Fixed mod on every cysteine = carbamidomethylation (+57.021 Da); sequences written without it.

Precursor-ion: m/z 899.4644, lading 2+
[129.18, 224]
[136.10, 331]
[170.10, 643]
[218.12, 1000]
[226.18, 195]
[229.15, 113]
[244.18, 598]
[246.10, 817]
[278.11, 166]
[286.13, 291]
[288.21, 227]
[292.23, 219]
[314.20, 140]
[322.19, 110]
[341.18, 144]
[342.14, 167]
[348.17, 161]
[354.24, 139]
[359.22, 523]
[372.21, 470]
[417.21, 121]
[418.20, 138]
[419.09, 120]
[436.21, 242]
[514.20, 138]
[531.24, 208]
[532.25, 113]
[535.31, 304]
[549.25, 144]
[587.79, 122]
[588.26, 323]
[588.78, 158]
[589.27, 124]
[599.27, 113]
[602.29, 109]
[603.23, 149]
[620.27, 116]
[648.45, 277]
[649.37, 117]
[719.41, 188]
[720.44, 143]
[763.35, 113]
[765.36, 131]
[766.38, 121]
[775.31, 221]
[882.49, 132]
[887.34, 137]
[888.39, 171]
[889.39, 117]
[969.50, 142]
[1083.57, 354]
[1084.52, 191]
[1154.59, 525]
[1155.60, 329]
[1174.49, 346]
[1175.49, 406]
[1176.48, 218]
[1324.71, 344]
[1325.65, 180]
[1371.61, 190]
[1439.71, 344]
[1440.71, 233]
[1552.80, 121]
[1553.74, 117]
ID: NMIDGLANSYALYKPK
Assignment confidence: 99%
Modifications: none; Molecular formula: C81H128N20O24S; Calculated mass: 1796.9131 Da; Precursor mass error: +0.6 ppm; Bonds covered: 13 of 15; Protein match: Nitrogenase molybdenum-iron protein beta chain (nifK, O84930); Position in protein: 129-144; Protein's organism: Trichodesmium erythraeum
Peak identities:
m/z 129.18: y1-H2O
m/z 136.10: Imm-Y
m/z 218.12: a2
m/z 226.18: y2-H2O
m/z 244.18: y2
m/z 246.10: b2
m/z 341.18: b3-H2O
m/z 342.14: b3-NH3
m/z 354.24: y3-H2O
m/z 359.22: b3
m/z 372.21: y3
m/z 514.20: b5-NH3
m/z 531.24: b5
m/z 535.31: y4
m/z 648.45: y5
m/z 649.37: y5 M+1
m/z 719.41: y6
m/z 882.49: y7
m/z 888.39: a9
m/z 969.50: y8
m/z 1083.57: y9
m/z 1084.52: y9 M+1
m/z 1154.59: y10
m/z 1155.60: y10 M+1
m/z 1324.71: y12
m/z 1325.65: y12 M+1
m/z 1439.71: y13
m/z 1440.71: y13 M+1
m/z 1552.80: y14
m/z 1553.74: y14 M+1

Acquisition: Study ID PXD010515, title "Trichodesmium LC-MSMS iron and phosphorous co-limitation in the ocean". Source organism: Trichodesmium erythraeum IMS101. Sample details: strain: IMS101. Enzyme used for proteolysis: trypsin. The mass spectrometer used for acquisition was Orbitrap Fusion. Fragments were measured at unit resolution, so match them within 0.5 m/z.